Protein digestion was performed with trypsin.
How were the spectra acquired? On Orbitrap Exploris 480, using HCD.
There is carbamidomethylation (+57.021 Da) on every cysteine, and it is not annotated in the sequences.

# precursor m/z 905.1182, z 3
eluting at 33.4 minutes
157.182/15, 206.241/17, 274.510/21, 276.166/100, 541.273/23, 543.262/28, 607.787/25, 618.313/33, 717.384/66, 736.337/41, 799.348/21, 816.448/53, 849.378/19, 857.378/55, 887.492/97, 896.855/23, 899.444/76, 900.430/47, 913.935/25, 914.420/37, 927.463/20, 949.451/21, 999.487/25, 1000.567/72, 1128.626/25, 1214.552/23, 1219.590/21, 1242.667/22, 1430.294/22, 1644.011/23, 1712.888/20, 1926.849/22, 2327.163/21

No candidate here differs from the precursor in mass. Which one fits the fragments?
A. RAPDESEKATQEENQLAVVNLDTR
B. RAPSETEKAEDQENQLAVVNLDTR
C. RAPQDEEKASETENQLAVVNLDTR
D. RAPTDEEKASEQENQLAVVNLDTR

Result: D, RAPTDEEKASEQENQLAVVNLDTR.

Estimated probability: 99%
Peak assignments: 276.166 is y2, 618.313 is y5, 717.384 is y6, 816.448 is y7, 887.492 is y8, 1000.567 is y9, 1128.626 is y10, 1242.667 is y11, 541.273 is b5, 799.348 is b7, 927.463 is b8, 543.262 is b10^2, 1214.552 is b11, 607.787 is b11^2, 736.337 is b13^2, 857.378 is b15^2, 913.935 is b16^2, 949.451 is b17^2, 1219.590 is b22^2, 899.444 is precursor-NH3^3